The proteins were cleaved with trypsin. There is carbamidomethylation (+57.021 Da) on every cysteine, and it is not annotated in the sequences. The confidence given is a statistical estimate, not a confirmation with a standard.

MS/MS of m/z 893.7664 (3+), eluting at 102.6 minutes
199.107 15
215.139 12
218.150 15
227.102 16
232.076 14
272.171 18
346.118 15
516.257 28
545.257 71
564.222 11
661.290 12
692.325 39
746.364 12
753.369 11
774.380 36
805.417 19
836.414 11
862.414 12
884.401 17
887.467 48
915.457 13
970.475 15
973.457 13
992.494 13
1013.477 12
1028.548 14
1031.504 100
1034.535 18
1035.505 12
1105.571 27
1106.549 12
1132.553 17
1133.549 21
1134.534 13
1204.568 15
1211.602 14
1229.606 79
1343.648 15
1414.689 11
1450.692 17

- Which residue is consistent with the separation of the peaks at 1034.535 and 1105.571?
  The spacing of 71.036 matches alanine (A), whose residue mass is 71.037.

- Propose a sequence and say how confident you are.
  TMNKDAIIFACANPTPEIFPDDAK 0.99

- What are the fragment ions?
  218.150 [y2+ +AK]; 545.257 [y5+ +PDD]; 692.325 [y6+ +F]; 1031.504 [y9+ +PEI]; 516.257 [y9++]; 1132.553 [y10+ +T]; 1229.606 [y11+ +P]; 1343.648 [y12+ +N]; 1414.689 [y13+ +A]; 774.380 [b7+]; 887.467 [b8+ +I]; 1034.535 [b9+ +F]; 1105.571 [b10+ +A]; 1450.692 [b13+ +CAN]; 1211.602 [y11-H2O+]; 199.107 [int PT]; 227.102 [int PE]; 232.076 [int AC]; 346.118 [int CAN]; 1133.549 [y10+ 13C]

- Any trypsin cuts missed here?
  The count is 1, after K4.

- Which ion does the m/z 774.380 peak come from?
  m/z 774.380 is b7+: the first 7 residues (TMNKDAI), charge 1+.